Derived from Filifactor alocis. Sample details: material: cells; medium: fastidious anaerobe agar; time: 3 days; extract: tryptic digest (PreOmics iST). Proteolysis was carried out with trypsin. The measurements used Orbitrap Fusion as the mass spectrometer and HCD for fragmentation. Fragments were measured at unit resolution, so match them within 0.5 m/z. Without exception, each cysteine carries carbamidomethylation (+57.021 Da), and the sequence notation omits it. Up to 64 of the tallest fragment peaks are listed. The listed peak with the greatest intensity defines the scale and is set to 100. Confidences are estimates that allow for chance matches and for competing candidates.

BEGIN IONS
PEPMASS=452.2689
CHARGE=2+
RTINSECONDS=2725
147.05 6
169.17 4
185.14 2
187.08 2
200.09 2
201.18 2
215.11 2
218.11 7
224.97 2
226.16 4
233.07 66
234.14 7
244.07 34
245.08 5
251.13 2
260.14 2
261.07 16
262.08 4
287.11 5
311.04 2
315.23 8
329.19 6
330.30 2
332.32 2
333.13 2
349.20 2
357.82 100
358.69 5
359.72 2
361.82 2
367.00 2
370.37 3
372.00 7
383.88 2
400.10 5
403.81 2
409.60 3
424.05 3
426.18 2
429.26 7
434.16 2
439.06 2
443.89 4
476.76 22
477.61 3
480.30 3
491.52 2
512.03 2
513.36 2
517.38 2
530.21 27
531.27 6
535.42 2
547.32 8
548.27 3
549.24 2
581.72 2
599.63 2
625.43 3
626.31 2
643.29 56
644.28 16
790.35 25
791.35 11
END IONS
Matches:
- IFITNAPK (0.99)
PTMs: none
Chemical formula: C43H70N10O11
Precursor error: +0.8 ppm
Backbone bonds with an ion: 7 of 7
Protein's organism: Filifactor alocis
Peak labels: y1 (147.05) | y4^2 (215.11) | y2-18 (226.16) | a2 (233.07) | y2 (244.07) | b2 (261.07) | y3 (315.23) | y4 (429.26) | y5 (530.21) | y5+i (531.27) | y6 (643.29) | y6+i (644.28) | y7 (790.35) | y7+i (791.35)